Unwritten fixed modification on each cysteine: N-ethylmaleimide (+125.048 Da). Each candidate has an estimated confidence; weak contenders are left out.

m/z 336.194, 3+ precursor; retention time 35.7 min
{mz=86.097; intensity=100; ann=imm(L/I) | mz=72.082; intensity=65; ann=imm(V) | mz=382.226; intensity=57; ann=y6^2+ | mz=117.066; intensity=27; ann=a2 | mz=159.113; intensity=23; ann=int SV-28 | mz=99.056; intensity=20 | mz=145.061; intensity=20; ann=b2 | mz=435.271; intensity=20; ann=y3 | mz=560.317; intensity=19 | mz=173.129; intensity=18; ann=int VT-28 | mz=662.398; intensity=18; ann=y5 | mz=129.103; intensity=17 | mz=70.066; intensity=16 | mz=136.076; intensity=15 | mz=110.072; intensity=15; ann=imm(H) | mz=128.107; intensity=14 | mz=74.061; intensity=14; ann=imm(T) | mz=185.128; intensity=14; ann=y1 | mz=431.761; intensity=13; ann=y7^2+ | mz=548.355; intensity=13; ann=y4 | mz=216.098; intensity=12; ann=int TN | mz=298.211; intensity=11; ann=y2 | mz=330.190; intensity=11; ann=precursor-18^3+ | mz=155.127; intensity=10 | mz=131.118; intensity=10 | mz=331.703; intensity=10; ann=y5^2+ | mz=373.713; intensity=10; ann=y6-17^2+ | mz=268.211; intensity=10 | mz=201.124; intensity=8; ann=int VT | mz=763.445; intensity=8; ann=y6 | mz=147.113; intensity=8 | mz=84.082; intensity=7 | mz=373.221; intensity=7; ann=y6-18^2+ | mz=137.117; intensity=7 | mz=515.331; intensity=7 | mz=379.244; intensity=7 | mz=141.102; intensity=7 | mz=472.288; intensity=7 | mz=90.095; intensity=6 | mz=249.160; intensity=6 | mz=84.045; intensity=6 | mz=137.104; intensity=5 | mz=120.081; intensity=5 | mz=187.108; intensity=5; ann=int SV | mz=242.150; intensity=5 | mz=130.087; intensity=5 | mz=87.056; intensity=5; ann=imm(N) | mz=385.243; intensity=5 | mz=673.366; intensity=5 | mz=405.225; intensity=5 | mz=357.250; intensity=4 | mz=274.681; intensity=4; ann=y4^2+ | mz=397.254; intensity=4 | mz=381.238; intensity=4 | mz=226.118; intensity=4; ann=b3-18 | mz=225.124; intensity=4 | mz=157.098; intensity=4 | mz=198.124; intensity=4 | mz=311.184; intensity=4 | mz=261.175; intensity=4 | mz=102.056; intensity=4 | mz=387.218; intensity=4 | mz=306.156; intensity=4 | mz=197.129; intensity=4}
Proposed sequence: GSVTNLHIR[+10.0083]
Posterior probability: 0.99
Modifications: a heavy SILAC label on R9
Elemental formula: C36[13C]6H73N11[15N]4O13
Share of listed intensity explained: 65%
Bond coverage: 7 of 8
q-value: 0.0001
Stretches of unproven order: G1-S2

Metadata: Taxonomy: Drosophila melanogaster. The sample: strain: S2R+; material: cells; silac mix: Hakai knockdown (heavy) vs lacZ control knockdown (light), forward. Digestion of the proteins employed trypsin. Instrument: Q Exactive Plus (fragmentation by HCD).